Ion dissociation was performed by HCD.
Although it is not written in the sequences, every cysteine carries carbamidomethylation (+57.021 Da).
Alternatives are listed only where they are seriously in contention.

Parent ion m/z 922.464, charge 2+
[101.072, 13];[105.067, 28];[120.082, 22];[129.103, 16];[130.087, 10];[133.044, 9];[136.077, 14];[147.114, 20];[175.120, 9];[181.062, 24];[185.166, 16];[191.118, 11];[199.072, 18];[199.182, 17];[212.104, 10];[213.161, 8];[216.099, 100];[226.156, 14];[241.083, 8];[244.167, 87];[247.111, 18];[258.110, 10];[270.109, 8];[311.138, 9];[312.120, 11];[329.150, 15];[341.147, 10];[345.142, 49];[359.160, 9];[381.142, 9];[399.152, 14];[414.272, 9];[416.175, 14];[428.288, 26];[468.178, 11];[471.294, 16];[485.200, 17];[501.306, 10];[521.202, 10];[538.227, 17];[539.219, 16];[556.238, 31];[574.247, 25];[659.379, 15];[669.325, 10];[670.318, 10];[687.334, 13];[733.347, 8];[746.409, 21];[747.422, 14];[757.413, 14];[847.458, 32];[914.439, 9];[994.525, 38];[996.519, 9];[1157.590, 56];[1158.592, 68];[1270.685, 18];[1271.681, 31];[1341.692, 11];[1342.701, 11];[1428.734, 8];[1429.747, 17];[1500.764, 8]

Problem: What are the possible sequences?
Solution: SQEASAIYFTSGTSGLPK
Certainty: 99%

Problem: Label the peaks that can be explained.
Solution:
  101.072 imm. Q
  120.082 imm. F
  129.103 y_1-H2O
  130.087 y_1-NH3
  136.077 imm. Y
  147.114 y_1
  199.072 b_2-NH3
  216.099 b_2
  226.156 y_2-H2O
  244.167 y_2
  258.110 QE internal
  345.142 b_3
  359.160 EASA internal
  399.152 b_4-NH3
  414.272 y_4
  416.175 b_4
  485.200 b_5-H2O
  501.306 y_5
  556.238 b_6-H2O
  574.247 b_6
  659.379 y_7
  669.325 b_7-H2O
  687.334 b_7
  746.409 y_8
  847.458 y_9
  994.525 y_10
  1157.590 y_11
  1158.592 y_11 M+1
  1270.685 y_12
  1428.734 y_14

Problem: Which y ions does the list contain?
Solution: y1, y2, y4, y5, y7, y8, y9, y10, y11, y12 and y14.

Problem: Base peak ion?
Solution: Peak m/z 216.099 -> b_2: the first 2 residues (SQ), charge 1+.